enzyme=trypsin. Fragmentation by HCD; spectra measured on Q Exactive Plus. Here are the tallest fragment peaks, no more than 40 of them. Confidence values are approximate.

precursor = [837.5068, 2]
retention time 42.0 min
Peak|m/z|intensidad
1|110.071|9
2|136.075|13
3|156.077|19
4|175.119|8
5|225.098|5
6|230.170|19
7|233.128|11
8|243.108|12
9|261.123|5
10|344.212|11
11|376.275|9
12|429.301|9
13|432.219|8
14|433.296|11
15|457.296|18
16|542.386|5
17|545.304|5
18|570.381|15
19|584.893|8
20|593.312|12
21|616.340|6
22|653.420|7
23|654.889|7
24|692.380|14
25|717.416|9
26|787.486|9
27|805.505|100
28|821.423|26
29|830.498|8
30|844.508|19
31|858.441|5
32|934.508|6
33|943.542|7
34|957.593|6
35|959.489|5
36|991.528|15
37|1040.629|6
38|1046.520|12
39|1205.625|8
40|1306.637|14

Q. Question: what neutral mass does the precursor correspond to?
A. From (m/z − 1.00728) × 2 we get 1672.999 Da.

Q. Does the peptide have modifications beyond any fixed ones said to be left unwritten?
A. Yes, modified as follows: a TMT 6/10/11-plex tag on the N-terminus, oxidation on M4 and a TMT 6/10/11-plex tag on K12.

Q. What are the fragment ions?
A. y1 (376.275), y2 (433.296), y6 (787.486), y7 (844.508), y8 (957.593), b1 (344.212), b2 (457.296), b3 (570.381), b4 (717.416), b5 (830.498), y9-CH4SO (1040.629), b4-CH4SO (653.420), a2 (429.301), a3 (542.386), precursor-CH4SO++ (805.505), cleaved tag (230.170)

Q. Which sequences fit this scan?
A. (+229.16)-NIIM(+15.99)IGPTGVGK(+229.16) (very strong)
Probable co-eluting peptide: (+229.16)-EYAVELGVDPYSTNQALQER, charge 3, m/z 837.76; its peaks: y1 (175.119), y3 (432.219), y4 (545.304), b3 (593.312), y5 (616.340), b4 (692.380), b5 (821.423), y7 (858.441), b6 (934.508), y8 (959.489), b7 (991.528), y9 (1046.520), b9 (1205.625), y11 (1306.637)